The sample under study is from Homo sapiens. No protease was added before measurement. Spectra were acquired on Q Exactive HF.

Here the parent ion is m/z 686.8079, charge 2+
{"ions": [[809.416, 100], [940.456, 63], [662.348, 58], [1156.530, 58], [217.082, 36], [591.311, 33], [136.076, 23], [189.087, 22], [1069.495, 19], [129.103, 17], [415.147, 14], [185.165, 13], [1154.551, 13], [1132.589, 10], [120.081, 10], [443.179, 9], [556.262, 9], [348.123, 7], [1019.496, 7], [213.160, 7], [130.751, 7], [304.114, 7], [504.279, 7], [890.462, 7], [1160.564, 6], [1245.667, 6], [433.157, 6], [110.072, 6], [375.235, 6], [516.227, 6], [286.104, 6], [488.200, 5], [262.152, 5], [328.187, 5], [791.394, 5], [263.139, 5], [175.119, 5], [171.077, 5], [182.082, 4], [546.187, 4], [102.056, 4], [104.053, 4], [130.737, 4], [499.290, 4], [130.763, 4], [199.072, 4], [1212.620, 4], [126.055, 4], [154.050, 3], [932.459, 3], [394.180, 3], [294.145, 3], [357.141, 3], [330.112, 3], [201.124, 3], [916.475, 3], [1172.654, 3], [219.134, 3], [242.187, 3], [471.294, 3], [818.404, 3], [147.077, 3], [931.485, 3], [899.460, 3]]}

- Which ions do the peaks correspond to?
  175.12: y1+
262.15: y2+
375.24: y3+
504.28: y4+
591.31: y5+
662.35: y6+
809.42: y7+
940.46: y8+
1069.50: y9+
1156.53: y10+
217.08: b2+
304.11: b3+
433.16: b4+
199.07: b2-H2O+
286.10: b3-H2O+
415.15: b4-H2O+
546.19: b5-H2O+
189.09: a2+
201.12: LS internal
330.11: SEM-H2O internal
348.12: SEM internal
102.06: immonium E
104.05: immonium M
120.08: immonium F

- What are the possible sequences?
  #1 SESEMFASELSR (prob. 99%)

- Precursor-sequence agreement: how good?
  The calculated m/z equals 686.8061; accordingly, the error equals +2.6 ppm.

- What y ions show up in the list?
  y1, y2, y3, y4, y5, y6, y7, y8, y9 and y10.